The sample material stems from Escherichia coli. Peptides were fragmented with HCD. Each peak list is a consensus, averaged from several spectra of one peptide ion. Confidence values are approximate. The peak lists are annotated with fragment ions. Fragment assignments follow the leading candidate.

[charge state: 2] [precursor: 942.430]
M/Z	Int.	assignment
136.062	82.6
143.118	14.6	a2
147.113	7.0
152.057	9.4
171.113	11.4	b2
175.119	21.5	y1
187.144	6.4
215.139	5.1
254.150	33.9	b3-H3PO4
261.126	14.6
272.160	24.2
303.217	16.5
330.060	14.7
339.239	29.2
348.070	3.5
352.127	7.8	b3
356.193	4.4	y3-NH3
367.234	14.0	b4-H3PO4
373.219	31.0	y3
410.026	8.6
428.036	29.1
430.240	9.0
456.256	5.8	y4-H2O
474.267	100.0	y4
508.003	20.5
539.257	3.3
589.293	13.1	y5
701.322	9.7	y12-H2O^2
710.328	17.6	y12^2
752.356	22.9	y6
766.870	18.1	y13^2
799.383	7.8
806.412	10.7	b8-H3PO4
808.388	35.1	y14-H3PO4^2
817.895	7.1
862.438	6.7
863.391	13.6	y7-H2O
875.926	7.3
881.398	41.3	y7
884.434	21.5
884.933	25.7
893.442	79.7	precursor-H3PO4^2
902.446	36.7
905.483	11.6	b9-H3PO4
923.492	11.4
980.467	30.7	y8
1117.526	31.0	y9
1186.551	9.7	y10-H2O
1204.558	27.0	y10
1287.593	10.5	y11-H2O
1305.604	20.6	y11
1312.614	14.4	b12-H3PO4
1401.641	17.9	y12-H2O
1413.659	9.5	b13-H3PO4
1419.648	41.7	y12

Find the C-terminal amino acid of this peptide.
Arginine, R.

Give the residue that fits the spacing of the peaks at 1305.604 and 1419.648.
The distance between the peaks is 114.044, which fits the residue mass of asparagine (N), 114.043.

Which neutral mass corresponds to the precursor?
M = (m/z − 1.00728) × 2 = 1882.845 Da.

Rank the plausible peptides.
GIT[Phospho]INTSHVEYDTPTR
Match probability: 98%
Alternative assignments: none found

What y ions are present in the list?
y1, y3, y4, y5, y6, y7, y8, y9, y10, y11, y12 and y13.

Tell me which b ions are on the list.
b2 and b3.